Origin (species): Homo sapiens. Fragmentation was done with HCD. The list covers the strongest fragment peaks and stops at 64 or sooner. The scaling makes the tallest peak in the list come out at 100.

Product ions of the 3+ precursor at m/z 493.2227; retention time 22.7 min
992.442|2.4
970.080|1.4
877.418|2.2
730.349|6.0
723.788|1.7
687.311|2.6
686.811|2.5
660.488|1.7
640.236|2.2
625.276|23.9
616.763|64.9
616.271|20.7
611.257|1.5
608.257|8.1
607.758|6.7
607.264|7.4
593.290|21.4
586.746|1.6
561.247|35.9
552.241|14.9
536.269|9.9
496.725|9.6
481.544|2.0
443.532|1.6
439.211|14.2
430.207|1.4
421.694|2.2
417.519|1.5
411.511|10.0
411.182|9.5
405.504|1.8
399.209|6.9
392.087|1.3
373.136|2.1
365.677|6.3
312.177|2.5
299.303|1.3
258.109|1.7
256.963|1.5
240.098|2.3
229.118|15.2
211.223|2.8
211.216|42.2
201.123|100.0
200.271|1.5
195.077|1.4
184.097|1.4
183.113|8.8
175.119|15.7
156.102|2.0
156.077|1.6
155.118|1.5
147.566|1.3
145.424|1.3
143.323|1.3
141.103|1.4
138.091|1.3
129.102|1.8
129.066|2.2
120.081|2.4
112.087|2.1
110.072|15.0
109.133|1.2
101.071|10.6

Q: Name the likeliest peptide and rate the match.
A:
1. DLQEDFHGHSHR, very high

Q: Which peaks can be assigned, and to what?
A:
ion	m/z
imm Q	101.07
imm H	110.07
imm R-NH3	112.09
imm F	120.08
y1	175.12
a2	201.12
b2	229.12
int(QE-H2O)	240.10
int(QE)	258.11
y2	312.18
y6++	365.68
int(QED)	373.14
y3	399.21
y7-H2O++	430.21
y7++	439.21
y8++	496.73
y4	536.27
y9-H2O++	552.24
y9++	561.25
y5	593.29
y10-H2O++	616.27
y10-NH3++	616.76
y10++	625.28
y6	730.35
y7	877.42
y8	992.44